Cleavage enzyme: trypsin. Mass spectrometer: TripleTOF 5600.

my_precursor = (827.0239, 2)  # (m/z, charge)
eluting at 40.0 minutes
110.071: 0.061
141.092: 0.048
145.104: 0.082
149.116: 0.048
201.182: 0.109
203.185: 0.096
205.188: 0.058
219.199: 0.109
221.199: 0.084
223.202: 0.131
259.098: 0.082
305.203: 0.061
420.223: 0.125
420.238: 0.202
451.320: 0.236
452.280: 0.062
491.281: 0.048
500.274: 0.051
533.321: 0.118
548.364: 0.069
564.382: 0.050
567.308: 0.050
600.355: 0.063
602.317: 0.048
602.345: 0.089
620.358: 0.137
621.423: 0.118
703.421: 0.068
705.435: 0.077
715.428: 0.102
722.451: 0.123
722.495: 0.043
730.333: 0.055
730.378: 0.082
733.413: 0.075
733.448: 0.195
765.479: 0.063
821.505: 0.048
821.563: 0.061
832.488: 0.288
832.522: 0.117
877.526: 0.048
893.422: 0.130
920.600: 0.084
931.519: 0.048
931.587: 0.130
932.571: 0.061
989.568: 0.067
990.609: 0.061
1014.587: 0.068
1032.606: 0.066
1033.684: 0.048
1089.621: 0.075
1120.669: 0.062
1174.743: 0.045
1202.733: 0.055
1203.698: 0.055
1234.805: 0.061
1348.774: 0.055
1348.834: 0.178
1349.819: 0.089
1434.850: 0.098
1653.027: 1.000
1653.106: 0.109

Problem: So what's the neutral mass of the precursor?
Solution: Mass (neutral) 1652.033 Da, computed as (m/z − 1.00728) × 2.

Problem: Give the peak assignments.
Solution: y1 +K(+304.21) at 451.320 | y3 +GL at 621.423 | y6 +VVT at 920.600 | y7 +L at 1033.684 | b1 +(+304.21)-D at 420.238 | b2 +L at 533.321 | b3 +S at 620.358 | b4 +L at 733.448 | b5 +V at 832.522 | b6 +V at 931.587 | b7 +T at 1032.606 | b9 +GL at 1202.733 | y4-17 at 705.435 | b3-18 at 602.345 | b4-18 at 715.428 | a9 at 1174.743

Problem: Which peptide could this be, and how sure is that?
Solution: (+304.21)-DLSLVVTGLK(+304.21)
Reliability: 99%
Other candidates: -

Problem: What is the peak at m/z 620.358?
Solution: The identity of the m/z 620.358 peak is b3: the first 3 residues (DLS), charge 1+.

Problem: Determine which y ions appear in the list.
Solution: y1, y3, y6 and y7.

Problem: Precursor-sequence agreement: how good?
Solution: The calculated m/z comes out at 827.0240, for an error of -0.1 ppm.

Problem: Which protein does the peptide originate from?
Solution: Titin (TTN, A0ABI8A553), residues 20998 to 21007.